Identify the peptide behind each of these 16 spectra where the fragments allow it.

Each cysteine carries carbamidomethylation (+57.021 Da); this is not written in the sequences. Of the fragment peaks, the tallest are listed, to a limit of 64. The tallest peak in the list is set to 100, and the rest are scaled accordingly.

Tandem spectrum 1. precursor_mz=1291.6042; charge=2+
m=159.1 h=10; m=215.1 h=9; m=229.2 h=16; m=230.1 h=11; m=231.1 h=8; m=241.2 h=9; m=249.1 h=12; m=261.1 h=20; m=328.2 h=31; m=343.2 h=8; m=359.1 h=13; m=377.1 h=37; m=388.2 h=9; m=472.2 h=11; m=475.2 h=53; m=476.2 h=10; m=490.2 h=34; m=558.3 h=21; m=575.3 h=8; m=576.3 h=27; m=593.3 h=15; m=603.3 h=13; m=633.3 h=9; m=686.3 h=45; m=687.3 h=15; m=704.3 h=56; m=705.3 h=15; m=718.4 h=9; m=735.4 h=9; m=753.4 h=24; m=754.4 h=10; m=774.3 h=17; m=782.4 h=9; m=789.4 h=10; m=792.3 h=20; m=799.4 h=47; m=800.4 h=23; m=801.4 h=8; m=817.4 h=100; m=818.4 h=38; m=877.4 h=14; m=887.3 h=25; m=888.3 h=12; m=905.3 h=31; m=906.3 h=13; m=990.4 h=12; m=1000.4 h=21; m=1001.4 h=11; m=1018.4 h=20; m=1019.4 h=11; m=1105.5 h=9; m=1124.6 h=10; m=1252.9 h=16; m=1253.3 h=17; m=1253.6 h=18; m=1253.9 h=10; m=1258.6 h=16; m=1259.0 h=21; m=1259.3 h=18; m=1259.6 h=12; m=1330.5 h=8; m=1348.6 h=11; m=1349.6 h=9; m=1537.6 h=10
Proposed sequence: no reliable match

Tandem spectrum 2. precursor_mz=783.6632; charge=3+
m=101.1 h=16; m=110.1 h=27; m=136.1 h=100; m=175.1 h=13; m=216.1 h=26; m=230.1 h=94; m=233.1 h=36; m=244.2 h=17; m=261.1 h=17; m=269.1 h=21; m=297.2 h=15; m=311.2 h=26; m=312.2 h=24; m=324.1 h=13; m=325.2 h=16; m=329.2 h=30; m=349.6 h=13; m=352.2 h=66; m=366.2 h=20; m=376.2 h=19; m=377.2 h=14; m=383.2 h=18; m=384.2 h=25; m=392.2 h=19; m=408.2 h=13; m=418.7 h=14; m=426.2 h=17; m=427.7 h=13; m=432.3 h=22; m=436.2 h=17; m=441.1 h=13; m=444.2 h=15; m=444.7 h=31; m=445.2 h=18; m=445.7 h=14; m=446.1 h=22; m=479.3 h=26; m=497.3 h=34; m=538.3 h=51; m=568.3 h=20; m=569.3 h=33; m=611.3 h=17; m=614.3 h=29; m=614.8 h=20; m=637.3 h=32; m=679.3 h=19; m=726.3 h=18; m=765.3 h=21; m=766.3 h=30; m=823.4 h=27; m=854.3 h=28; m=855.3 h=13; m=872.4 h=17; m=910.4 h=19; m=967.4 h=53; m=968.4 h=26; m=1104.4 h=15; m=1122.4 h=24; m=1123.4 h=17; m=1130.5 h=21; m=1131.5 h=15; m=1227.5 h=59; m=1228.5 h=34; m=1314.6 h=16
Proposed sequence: no peptide assigned

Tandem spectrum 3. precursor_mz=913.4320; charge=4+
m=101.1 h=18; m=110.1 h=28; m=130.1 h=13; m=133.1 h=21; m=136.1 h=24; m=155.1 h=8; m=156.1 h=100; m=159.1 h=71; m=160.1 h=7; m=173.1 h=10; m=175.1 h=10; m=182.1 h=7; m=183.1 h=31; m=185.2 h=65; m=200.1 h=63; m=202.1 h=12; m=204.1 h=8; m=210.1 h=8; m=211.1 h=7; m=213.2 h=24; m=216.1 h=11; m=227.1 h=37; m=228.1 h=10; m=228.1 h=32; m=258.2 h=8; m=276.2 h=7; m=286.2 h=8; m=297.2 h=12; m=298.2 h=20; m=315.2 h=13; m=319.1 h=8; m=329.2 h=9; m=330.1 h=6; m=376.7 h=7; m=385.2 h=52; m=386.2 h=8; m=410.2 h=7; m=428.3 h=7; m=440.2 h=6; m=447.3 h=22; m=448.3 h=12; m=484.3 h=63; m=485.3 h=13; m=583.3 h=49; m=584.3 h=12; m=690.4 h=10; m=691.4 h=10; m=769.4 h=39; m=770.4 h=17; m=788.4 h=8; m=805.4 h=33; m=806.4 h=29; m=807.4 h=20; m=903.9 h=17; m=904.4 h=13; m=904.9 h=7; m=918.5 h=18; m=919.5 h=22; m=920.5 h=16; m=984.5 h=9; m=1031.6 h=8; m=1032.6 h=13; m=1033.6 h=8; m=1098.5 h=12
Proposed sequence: not identified

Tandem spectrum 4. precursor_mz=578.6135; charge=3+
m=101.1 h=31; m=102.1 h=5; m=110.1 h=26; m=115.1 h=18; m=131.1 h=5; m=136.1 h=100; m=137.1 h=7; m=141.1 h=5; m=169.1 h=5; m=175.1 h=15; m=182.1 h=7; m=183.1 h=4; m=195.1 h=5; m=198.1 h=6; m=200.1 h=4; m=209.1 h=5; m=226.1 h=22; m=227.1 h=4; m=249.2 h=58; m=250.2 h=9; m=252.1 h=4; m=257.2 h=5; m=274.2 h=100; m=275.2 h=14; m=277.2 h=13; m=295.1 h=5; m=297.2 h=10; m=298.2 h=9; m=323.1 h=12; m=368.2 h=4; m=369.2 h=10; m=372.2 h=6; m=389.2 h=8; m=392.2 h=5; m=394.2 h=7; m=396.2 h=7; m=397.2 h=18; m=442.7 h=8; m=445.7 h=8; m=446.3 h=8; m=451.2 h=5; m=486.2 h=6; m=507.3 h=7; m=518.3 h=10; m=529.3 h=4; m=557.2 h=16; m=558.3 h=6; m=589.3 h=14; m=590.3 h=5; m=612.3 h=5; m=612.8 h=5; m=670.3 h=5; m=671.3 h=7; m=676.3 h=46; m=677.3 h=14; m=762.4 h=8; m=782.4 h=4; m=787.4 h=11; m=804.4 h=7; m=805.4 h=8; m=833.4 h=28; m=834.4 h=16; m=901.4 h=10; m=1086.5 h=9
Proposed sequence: none found

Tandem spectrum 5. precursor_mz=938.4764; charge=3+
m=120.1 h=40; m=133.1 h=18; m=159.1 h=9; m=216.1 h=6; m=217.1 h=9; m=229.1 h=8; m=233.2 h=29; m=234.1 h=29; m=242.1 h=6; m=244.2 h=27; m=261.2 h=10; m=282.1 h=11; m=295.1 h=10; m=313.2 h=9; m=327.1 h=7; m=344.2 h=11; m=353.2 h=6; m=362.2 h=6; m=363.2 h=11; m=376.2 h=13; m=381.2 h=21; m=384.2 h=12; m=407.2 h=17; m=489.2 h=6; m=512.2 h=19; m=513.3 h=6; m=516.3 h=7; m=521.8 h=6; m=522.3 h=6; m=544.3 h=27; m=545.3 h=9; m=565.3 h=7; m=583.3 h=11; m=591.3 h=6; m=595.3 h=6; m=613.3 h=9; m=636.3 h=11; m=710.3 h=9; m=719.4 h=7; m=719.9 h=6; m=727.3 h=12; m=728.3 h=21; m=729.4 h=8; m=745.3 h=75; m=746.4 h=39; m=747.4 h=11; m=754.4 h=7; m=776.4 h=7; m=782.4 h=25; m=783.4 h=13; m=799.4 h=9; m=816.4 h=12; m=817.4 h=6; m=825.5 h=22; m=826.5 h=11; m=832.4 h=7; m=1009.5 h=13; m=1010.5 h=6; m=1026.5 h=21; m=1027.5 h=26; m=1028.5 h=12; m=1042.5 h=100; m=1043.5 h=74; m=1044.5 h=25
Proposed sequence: unknown

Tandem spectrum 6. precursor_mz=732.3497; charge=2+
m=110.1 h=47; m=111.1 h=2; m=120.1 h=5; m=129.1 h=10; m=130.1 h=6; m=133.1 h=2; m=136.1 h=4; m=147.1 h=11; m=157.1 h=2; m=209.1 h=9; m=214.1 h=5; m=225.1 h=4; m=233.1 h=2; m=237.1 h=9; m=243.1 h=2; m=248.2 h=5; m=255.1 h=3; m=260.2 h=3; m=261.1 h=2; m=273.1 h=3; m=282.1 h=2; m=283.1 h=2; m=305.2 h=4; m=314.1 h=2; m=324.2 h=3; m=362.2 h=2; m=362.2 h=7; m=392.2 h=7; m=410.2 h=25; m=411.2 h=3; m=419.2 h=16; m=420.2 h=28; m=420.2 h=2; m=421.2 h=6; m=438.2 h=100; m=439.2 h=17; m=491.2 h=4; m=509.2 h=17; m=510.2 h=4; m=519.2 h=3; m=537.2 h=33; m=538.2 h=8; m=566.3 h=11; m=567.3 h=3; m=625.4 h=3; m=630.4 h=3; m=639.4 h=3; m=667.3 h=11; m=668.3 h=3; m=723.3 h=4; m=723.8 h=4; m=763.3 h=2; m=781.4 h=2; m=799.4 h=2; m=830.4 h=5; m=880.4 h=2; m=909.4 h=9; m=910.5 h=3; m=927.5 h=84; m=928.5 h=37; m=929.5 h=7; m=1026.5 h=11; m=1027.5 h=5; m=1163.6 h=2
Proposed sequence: RS(+79.97)GGVYEVEFLK
ID confidence: very high
Modifications: phosphorylation on S2; Order not fixed by the main ion series: R1-S2, Y6-F10
Peak labels: 147.1 = y1 | 260.2 = y2 | 927.5 = y7 | 1026.5 = y8 | 324.2 = b2 | 438.2 = b4 | 537.2 = b5 | 243.1 = y2-NH3 | 909.4 = y7-H2O | 283.1 = b3-H3PO4 | 420.2 = b4-H2O | 519.2 = b5-H2O | 830.4 = b8-H3PO4 | 410.2 = a4 | 509.2 = a5 | 129.1 = a1 or y1-H2O | 723.3 = precursor-H2O++ | 120.1 = imm F | 136.1 = imm Y | 538.2 = b5 isotope | 1027.5 = y8 isotope

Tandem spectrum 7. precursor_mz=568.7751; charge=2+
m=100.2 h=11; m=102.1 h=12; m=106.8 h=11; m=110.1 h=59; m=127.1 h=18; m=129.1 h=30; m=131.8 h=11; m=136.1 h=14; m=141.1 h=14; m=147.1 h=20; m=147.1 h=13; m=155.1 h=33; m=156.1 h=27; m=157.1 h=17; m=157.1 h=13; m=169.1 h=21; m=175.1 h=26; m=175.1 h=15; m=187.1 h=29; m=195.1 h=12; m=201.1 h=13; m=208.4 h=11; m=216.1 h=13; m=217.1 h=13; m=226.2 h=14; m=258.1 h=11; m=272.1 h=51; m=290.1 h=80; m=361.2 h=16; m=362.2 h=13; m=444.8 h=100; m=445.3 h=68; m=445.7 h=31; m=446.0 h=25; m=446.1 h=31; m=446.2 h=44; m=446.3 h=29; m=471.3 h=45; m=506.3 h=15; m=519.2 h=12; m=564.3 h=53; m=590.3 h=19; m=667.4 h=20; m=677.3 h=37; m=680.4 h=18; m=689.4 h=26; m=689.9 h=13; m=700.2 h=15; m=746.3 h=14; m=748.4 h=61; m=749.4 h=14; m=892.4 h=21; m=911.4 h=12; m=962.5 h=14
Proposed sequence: not identified

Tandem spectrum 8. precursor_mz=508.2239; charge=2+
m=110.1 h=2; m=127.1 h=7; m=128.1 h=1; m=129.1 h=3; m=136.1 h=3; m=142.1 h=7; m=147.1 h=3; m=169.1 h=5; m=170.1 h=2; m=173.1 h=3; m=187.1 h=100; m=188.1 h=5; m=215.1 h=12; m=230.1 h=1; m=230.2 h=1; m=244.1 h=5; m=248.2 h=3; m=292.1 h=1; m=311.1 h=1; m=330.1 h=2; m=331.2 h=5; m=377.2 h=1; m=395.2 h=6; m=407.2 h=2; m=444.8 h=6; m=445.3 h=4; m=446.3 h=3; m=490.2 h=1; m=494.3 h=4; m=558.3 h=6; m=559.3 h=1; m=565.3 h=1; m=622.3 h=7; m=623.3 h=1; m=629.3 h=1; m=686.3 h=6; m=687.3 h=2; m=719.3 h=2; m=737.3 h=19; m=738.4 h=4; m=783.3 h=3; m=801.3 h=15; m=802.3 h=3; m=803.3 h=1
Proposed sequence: unknown

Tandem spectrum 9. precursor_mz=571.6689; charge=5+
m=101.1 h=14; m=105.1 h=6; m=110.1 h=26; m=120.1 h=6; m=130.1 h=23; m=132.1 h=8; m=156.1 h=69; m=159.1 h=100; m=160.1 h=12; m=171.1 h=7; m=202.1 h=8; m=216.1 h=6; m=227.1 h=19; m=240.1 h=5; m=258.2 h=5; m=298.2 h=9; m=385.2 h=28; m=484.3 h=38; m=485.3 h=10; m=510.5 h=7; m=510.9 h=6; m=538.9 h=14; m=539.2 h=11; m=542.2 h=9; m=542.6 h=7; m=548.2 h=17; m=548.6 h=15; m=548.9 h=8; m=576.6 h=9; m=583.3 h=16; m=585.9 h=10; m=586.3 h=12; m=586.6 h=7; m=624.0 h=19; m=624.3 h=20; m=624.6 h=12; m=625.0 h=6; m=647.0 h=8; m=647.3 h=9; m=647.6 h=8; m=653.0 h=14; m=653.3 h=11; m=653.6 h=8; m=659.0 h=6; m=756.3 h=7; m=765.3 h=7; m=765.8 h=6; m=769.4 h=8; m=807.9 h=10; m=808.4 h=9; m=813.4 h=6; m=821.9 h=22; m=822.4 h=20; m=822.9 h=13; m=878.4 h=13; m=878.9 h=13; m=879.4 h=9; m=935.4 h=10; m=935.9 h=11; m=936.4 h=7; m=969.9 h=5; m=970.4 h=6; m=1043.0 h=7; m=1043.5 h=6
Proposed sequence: no peptide assigned

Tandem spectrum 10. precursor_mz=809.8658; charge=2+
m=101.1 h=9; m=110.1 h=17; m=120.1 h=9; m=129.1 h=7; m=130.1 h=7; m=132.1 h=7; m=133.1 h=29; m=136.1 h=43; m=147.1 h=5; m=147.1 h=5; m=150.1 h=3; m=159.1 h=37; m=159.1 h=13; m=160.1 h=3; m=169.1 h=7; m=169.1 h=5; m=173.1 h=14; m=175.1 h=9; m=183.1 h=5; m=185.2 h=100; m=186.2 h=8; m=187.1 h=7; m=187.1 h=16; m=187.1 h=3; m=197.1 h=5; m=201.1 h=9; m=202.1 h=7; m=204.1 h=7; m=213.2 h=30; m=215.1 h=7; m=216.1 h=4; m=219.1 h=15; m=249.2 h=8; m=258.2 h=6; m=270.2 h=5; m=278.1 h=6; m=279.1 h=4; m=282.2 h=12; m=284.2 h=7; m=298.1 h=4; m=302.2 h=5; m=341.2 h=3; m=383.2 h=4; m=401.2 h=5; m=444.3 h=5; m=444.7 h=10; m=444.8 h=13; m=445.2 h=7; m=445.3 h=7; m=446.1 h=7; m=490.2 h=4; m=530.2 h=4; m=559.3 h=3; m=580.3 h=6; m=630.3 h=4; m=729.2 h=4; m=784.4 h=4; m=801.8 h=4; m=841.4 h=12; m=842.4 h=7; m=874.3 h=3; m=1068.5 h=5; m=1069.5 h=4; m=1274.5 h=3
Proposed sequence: unknown

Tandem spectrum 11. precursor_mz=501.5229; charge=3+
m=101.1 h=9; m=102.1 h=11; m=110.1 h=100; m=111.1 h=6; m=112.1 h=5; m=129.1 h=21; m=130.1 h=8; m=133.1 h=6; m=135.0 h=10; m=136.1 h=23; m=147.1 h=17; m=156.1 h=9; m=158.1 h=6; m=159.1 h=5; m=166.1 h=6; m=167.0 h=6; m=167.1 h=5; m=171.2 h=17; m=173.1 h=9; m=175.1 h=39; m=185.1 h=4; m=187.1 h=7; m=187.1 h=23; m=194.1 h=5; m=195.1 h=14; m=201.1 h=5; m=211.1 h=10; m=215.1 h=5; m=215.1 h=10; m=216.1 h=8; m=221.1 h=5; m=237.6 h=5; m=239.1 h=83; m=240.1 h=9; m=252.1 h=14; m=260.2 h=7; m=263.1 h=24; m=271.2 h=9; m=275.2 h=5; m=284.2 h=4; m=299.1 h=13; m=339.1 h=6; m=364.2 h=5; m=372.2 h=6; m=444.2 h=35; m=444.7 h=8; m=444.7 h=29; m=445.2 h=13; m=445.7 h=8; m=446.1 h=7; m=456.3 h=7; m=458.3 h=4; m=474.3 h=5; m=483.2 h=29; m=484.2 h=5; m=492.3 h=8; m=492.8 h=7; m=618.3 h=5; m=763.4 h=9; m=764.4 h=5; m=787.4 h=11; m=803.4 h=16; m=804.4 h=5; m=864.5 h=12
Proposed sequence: unassigned

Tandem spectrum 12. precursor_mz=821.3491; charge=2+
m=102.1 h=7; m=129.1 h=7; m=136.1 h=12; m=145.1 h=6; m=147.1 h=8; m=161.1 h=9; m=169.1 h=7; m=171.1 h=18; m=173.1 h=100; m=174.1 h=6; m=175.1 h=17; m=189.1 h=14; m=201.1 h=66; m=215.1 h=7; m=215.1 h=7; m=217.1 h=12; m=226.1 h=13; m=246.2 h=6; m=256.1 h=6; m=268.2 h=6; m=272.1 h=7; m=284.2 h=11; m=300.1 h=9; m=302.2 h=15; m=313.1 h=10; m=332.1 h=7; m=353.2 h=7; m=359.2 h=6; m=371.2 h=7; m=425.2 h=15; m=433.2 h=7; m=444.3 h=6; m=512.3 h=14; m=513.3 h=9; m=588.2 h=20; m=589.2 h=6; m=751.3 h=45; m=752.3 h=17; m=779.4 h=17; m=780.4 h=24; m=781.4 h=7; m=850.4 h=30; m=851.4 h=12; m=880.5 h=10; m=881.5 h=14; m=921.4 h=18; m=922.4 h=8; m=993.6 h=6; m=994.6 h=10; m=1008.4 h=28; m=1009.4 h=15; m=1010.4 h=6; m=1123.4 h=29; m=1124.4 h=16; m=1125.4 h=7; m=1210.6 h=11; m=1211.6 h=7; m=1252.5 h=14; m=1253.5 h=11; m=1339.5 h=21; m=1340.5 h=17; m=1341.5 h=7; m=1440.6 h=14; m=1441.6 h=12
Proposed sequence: no confident match

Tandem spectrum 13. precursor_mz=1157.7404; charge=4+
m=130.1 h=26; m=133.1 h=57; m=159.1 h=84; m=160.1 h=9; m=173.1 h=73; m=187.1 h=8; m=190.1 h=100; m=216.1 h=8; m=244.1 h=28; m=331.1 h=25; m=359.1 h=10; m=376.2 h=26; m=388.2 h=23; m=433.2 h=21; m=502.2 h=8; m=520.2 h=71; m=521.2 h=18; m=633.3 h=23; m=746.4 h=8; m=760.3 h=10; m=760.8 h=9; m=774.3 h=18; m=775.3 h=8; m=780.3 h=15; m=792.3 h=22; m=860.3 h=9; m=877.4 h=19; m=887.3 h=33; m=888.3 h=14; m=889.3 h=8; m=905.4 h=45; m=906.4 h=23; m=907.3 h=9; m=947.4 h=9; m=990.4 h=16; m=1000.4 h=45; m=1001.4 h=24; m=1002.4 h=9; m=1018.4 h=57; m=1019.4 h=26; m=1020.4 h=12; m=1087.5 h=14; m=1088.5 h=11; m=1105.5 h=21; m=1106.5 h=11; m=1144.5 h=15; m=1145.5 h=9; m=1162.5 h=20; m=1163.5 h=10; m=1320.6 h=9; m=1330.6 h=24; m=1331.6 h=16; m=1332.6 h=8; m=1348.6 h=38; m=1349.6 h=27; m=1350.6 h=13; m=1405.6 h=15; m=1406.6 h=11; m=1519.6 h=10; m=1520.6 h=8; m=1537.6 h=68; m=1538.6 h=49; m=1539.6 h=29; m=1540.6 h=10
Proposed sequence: unassigned

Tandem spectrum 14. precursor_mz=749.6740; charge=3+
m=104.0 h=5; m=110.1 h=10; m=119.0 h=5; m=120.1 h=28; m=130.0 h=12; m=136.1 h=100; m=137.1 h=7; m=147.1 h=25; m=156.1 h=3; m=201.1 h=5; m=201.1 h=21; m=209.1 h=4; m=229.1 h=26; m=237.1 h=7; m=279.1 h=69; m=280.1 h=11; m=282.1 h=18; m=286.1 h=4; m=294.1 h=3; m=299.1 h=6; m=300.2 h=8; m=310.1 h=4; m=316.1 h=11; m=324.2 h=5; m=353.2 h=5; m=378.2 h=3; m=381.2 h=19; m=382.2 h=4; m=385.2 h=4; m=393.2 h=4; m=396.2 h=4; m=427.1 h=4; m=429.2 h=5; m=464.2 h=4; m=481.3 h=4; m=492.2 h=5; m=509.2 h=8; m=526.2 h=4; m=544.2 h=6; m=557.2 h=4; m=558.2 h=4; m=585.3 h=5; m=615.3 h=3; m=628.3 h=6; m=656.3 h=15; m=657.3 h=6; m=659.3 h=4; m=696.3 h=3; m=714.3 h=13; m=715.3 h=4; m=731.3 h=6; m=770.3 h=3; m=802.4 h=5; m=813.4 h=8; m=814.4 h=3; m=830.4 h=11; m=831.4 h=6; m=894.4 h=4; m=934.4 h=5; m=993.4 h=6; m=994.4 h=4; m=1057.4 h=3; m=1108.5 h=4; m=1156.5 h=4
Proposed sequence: no confident match

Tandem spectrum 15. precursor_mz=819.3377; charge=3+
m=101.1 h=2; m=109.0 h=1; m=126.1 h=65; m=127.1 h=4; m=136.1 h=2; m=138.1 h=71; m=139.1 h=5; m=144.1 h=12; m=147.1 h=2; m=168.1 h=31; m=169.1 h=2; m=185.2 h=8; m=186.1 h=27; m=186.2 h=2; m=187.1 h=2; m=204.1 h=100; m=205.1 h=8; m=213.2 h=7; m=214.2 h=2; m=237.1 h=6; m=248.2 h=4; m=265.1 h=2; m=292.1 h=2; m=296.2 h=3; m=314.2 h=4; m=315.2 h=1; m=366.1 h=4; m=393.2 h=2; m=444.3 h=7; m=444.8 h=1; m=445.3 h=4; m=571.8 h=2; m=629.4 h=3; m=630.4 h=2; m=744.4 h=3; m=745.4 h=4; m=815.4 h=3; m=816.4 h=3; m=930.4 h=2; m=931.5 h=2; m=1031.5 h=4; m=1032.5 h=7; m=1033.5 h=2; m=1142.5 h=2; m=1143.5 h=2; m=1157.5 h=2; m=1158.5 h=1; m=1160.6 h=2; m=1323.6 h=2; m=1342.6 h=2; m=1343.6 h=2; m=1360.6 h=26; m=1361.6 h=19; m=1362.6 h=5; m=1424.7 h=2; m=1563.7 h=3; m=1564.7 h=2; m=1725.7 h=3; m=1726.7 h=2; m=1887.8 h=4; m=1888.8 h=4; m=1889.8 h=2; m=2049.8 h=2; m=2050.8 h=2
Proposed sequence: no reliable match

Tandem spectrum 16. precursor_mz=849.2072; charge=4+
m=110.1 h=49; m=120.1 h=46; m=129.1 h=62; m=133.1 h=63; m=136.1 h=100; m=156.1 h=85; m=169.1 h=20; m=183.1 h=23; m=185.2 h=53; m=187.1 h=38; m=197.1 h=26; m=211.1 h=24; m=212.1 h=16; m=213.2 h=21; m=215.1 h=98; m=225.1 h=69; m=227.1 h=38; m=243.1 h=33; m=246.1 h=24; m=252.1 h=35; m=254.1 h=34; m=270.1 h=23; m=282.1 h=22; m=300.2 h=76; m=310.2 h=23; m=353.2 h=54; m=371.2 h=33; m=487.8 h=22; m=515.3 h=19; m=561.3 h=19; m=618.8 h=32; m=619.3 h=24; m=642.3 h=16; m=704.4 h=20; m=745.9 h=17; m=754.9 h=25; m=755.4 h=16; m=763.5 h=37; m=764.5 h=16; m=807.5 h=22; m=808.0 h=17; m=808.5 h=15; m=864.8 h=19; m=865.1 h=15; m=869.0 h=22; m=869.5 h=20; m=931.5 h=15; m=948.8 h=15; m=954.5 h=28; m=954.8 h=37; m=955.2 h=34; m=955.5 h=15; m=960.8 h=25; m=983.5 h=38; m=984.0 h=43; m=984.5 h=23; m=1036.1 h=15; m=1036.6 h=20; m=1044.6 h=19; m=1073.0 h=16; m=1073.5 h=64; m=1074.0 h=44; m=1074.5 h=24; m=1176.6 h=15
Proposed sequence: unassigned

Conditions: The sample is from Oryza sativa. Data acquired on LTQ Orbitrap Velos. The fragment scans are low resolution (about ±0.5 m/z).